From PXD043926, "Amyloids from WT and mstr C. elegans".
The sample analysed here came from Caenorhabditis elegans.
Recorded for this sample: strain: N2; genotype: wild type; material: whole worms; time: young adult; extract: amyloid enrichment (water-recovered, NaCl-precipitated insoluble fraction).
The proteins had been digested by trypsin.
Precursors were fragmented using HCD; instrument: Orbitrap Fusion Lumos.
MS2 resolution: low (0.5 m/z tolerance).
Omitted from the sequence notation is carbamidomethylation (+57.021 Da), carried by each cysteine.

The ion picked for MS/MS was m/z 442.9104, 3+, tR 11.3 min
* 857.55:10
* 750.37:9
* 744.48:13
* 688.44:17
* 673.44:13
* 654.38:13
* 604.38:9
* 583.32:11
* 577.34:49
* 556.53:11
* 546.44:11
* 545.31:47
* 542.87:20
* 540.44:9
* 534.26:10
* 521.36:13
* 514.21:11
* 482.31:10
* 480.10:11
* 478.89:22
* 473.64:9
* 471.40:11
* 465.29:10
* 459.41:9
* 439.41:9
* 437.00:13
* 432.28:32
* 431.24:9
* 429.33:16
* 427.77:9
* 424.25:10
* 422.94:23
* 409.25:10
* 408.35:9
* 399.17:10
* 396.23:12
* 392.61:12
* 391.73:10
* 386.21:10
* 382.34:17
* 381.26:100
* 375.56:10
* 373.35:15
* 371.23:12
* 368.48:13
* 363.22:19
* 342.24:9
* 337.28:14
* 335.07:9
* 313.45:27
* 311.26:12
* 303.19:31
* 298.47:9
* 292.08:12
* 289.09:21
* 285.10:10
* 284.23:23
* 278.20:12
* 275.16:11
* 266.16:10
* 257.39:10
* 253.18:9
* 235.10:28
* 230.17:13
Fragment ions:
* 284.23 = y2
* 381.26 = y3
* 577.34 = y5
* 439.41 = y8^2
* 292.08 = b2
* 521.36 = b5
* 750.37 = b7
* 424.25 = b8^2
* 432.28 = b4-H2O
* 382.34 = y3+i
Best match: YKTGATQPVPHK (prob. 0.99)
Formula: C60H95N17O17
Explained intensity: 27%
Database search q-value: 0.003
Source protein: Small ribosomal subunit protein eS8 (rps-8, P48156)
Residues: 12-23
Stretches of unproven order: Y1-K2, T3-G4, T6-Q7, H11-K12